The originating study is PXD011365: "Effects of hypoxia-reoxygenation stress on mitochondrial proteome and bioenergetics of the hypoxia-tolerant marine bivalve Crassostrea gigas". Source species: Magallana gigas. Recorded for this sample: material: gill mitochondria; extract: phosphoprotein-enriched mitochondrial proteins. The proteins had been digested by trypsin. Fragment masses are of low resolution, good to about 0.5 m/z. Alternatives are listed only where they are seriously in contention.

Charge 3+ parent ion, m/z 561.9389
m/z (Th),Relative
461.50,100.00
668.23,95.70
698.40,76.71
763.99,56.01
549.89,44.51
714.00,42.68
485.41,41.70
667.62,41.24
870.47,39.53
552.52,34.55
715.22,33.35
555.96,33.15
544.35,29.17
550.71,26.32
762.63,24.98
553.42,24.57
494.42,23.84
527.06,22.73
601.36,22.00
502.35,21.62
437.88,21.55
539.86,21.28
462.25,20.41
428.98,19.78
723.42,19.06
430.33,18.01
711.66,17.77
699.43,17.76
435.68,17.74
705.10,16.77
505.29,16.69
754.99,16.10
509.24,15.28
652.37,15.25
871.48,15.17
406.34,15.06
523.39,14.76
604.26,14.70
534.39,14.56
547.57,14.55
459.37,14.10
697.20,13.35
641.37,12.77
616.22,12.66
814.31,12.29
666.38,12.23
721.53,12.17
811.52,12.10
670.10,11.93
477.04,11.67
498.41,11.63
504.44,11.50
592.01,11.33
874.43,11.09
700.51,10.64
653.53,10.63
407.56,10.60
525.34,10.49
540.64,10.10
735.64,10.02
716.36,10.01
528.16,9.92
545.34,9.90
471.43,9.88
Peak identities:
- y4, 523.39
- y5 +E, 652.37
- y6 +A, 723.42
- y7 +F, 870.47
- y8 2+ +V, 485.41
- y10 2+ +NV, 592.01
- y12 2+ +DE, 714.00
- y13 2+ +P, 762.63
- b5, 616.22
- b7 +VV, 814.31
- parent-H2O 3+, 555.96
- y7 isotope, 871.48
ID: C(cam)PDENVVFAEFTKK
Conf.: 0.99
Theoretical neutral mass: 1682.7974 Da
Mass error: -1.5 ppm
Bonds covered: 9 of 13
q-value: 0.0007
Neutral mass: 1682.795 Da